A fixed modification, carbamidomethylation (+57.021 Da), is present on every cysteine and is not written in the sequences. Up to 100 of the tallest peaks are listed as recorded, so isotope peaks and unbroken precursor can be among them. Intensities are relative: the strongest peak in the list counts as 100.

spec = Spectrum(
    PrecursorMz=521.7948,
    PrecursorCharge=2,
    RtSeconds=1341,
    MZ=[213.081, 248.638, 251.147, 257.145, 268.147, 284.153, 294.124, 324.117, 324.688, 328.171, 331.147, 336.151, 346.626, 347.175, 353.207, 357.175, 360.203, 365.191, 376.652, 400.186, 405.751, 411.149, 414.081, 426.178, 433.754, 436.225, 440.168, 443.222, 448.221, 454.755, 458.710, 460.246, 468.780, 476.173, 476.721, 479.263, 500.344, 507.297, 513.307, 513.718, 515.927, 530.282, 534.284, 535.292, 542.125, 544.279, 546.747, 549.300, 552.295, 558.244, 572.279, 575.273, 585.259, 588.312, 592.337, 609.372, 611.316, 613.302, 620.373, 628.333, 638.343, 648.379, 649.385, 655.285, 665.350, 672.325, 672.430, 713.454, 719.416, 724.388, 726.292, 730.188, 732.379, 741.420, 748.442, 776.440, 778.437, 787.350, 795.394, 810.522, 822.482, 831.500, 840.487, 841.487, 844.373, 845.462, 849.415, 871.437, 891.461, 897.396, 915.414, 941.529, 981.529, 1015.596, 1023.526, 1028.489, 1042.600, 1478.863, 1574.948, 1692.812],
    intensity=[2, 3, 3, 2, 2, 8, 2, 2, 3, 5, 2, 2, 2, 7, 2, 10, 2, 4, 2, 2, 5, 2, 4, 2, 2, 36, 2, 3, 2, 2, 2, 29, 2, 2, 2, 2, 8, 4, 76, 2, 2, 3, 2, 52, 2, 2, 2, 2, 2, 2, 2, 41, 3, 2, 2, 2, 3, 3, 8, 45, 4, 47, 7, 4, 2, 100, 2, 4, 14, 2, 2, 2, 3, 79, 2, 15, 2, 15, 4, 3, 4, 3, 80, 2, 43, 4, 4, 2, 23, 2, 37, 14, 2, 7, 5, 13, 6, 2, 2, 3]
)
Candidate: TTVLDPIQR
Certainty: 99%
Other candidates: none in contention
PTMs: none
Elemental formula: C45H79N13O15
Monoisotopic mass: 1041.5819 Da
Mass error: -6.5 ppm
Intensity explained: 31%
Cleavages seen: 5 of 8
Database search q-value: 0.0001
Source protein: BAR domain-containing protein (PDIGIT_LOCUS6336, A0A9W4UFD5)
Protein positions: 112-120
Organism: Periconia digitata
Order not shown by the fragments: P6-R9
Peak annotations: 284.15 = b3-H2O, 513.31 = y4, 530.28 = b5, 611.32 = y5-NH3, 628.33 = y5, 724.39 = y6-NH3, 741.42 = y6, 822.48 = y7-H2O, 840.49 = y7, 841.49 = y7 13C, 941.53 = y8
Probably mixed in: HINAVLAGDPDIGDR, 3+, precursor 521.60. Ions: 251.15 = b2, 365.19 = b3, 436.23 = b4, 460.25 = y4, 535.29 = b5, 575.27 = y5, 648.38 = b6, 672.33 = y6, 719.42 = b7, 787.35 = y7, 844.37 = y8, 891.46 = b9, 1028.49 = y10

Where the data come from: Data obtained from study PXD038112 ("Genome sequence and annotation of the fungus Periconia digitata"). The sample was prepared from Periconia digitata. The sample: strain: Y3 (CNCM I-4278); material: mycelium. Protease: trypsin. Spectra from timsTOF Pro.